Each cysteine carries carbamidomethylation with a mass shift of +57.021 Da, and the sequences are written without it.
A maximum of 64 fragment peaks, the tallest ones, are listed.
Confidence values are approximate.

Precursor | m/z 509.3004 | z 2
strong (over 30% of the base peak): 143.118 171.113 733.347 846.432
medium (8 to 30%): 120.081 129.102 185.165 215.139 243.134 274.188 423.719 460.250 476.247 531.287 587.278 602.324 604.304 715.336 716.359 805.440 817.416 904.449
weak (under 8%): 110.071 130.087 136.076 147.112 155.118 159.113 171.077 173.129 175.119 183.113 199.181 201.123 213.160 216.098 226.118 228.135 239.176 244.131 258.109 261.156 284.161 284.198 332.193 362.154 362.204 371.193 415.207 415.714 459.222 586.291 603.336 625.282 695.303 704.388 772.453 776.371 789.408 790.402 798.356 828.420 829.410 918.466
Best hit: VITTTAVGQK
ID confidence: 90%
Modifications: none | Chemical formula: C44H80N12O15 | Calculated monoisotopic mass: 1016.5866 Da | Mass error: -0.4 ppm | Bond coverage: 5 of 9 | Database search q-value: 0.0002 | Order not shown by the fragments: V1-I2, T5-V7, G8-Q9
Fragment matches:
| m/z | ion |
|---|---|
| 129.102 | y1-H2O |
| 130.087 | y1-NH3 |
| 147.112 | y1 |
| 185.165 | a2 |
| 213.160 | b2 |
| 332.193 | y3 |
| 603.336 | y6 |
| 704.388 | y7 |
| 805.440 | y8 |
Probable co-eluting peptide: GILEQNTNK (2+, m/z 508.77): b2 171.113, y2 261.156, b3 284.198, y3 362.204, y4 476.247, y5 604.304, y6 733.347, y7 846.432

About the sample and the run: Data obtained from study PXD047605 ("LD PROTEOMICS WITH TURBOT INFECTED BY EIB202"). Species sampled: Scophthalmus maximus. Experimental condition: material: liver lipid droplets; time: 48 hours post-injection; treatment: PBS injection (control). Cleaved with trypsin. Instrument: Q Exactive HF (fragmentation by HCD).